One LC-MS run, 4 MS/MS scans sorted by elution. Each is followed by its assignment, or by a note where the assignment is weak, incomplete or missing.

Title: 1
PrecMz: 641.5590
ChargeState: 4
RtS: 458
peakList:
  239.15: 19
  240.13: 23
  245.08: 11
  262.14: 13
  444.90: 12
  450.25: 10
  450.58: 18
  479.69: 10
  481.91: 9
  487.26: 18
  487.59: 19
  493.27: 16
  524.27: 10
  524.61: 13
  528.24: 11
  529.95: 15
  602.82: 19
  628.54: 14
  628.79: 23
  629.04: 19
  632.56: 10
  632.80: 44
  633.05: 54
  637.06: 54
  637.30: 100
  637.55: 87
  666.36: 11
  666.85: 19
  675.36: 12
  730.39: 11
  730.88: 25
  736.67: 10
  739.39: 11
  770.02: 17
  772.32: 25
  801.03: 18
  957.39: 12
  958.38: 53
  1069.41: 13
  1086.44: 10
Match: QKVEKVKHEDQQQGEDEHQ(+0.98)DK
ID confidence: 90%
Runners-up: nothing close
Modified residues: deamidation on Q19 | Precursor error: +4.8 ppm | Order taken from the database: Q1-V3, E4-Q11, G14-E15, D16-E17, H18-Q19, D20-K21
Labelled peaks: 262.14 y2 | 528.24 y4 | 772.32 y6 | 958.38 y8 | 479.69 y8^2+ | 1086.44 y9 | 736.67 y18^3+ | 675.36 b11^2+ | 450.58 b11^3+ | 739.39 b12^2+ | 493.27 b12^3+ | 1069.41 y9-NH3 | 239.15 b2-H2O | 240.13 b2-NH3 | 602.82 b10-NH3^2+ | 666.36 b11-H2O^2+ | 666.85 b11-NH3^2+ | 730.39 b12-H2O^2+ | 730.88 b12-NH3^2+ | 637.06 p-H2O^4+ | 637.30 p-NH3^4+ | 245.08 ED internal | 637.55 p-NH3^4+ isotope

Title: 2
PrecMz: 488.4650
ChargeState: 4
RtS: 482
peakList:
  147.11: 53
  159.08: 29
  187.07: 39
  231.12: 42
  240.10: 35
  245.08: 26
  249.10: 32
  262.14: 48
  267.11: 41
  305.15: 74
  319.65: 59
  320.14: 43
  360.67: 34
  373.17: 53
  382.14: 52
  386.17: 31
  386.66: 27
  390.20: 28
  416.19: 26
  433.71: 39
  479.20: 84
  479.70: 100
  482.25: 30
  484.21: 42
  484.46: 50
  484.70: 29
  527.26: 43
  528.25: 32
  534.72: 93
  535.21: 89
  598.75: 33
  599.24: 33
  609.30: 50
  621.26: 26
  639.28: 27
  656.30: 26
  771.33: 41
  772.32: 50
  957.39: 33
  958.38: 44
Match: VKHEDQQ(+0.98)QGEDEHQDK
ID confidence: 50%
Runners-up: VKHEDQ(+0.98)QQGEDEHQDK, 40%; VKHEDQQQ(+0.98)GEDEHQDK, 10%
Labelled peaks for the first candidate: 147.11 y1 | 262.14 y2 | 390.20 y3 | 527.26 y4 | 656.30 y5 | 771.33 y6 | 386.17 y6^2+ | 957.39 y8 | 479.20 y8^2+ | 609.30 b5 | 305.15 b5^2+ | 433.71 b7^2+ | 373.17 y3-NH3 | 639.28 y5-NH3 | 319.65 y5-H2O^2+ | 320.14 y5-NH3^2+ | 534.72 y9-NH3^2+ | 598.75 y10-H2O^2+ | 599.24 y10-NH3^2+ | 360.67 b6-NH3^2+ | 484.21 p-NH3^4+ | 159.08 GE-CO internal | 187.07 GE internal | 245.08 ED internal | 249.10 HE-H2O internal | 267.11 HE internal | 382.14 HED internal | 484.46 p-NH3^4+ isotope

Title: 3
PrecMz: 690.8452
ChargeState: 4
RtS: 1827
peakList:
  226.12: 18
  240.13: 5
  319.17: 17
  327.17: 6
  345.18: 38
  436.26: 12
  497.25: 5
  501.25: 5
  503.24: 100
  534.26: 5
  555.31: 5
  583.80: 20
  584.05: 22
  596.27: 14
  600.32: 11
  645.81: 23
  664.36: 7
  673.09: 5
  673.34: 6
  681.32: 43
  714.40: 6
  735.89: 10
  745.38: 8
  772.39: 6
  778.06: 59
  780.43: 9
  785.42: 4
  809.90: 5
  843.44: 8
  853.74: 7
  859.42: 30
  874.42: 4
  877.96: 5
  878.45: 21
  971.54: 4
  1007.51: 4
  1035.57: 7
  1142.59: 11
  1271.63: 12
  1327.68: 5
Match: AIQ(+0.98)DPRLFAEEKAVADTRDQADGSR
ID confidence: 90%
Runners-up: nothing close
Modified residues: deamidation on Q3 | Precursor error: +1.5 ppm | Order taken from the database: Q3-D4, P5-A9, A15-D16, T17-D22, G23-R25
Labelled peaks: 319.17 y3 | 503.24 y9^2+ | 596.27 y11^2+ | 645.81 y12^2+ | 681.32 y13^2+ | 745.38 y14^2+ | 497.25 y14^3+ | 809.90 y15^2+ | 874.42 y16^2+ | 778.06 y21^3+ | 859.42 y23^3+ | 673.09 y24^4+ | 1142.59 b10 | 1271.63 b11 | 735.89 b13^2+ | 785.42 b14^2+ | 878.45 b16^2+ | 714.40 PRLFAE internal | 673.34 y24^4+ isotope

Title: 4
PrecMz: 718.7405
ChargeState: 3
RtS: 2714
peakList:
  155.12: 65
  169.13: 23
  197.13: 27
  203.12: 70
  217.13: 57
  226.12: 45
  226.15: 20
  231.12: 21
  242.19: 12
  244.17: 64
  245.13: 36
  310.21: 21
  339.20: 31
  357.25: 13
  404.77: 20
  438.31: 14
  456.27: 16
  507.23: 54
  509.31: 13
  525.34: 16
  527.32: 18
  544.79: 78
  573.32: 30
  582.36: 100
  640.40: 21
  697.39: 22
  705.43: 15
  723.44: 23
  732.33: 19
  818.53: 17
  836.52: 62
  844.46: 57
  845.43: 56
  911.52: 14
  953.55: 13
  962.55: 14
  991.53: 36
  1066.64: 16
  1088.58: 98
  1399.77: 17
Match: VMPVLKSPTIPFFDPQIPK
ID confidence: 99%
Runners-up: nothing close
Modified residues: none | Precursor error: +1.8 ppm | Order taken from the database: V1-M2, P3-S7, P8-T9, P15-Q16, P18-K19
Labelled peaks: 244.17 y2 | 357.25 y3 | 582.36 y5 | 697.39 y6 | 844.46 y7 | 991.53 y8 | 1088.58 y9 | 544.79 y9^2+ | 1399.77 y12 | 962.55 y17^2+ | 231.12 b2 | 953.55 b9 | 1066.64 b10 | 226.15 y2-H2O | 203.12 a2 | 169.13 PV-CO internal | 197.13 PV internal | 217.13 PF-CO internal | 226.12 PQ internal | 242.19 LK internal | 245.13 PF internal | 310.21 PVL internal | 339.20 PQI internal | 438.31 PVLK internal | 507.23 PFFD internal | 525.34 PVLKS internal | 732.33 PFFDPQ internal

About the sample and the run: The origin of the sample is Homo sapiens. Recorded for this sample: material: breast milk. Proteins were subjected to digestion with trypsin. Fragmentation technique: HCD.